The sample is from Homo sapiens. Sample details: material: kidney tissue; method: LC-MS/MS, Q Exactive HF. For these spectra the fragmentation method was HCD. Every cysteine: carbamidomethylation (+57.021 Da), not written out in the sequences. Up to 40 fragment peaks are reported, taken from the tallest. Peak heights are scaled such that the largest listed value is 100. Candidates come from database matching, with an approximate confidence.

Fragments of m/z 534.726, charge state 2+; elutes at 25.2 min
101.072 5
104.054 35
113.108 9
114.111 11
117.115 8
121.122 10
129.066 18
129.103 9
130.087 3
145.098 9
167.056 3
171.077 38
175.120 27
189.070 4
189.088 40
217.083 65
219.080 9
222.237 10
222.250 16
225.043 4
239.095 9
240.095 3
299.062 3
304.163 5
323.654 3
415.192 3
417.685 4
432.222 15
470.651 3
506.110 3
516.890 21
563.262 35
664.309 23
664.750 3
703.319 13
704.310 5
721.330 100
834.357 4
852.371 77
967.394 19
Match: TDMGTMQER
Assignment confidence: near certain, 99%
Modified residues: none | Monoisotopic mass: 1067.4376 Da | Share of listed intensity explained: 71% | Bonds covered: 8 of 8 | Observed mass: 1067.437 Da
Peak annotations: y6 = 721.330, y7 = 852.371, b2 = 217.083, a2 = 189.088, imm M = 104.054, y4 = 563.262, y1 = 175.120, y5 = 664.309, y8 = 967.394, y3 = 432.222, y6-H2O = 703.319, imm Q = 101.072, y2 = 304.163, y6-NH3 = 704.310, y7-H2O = 834.357, int. MG = 189.070, y7-H2O^2+ = 417.685, y5-H2O^2+ = 323.654, y3-NH3 = 415.192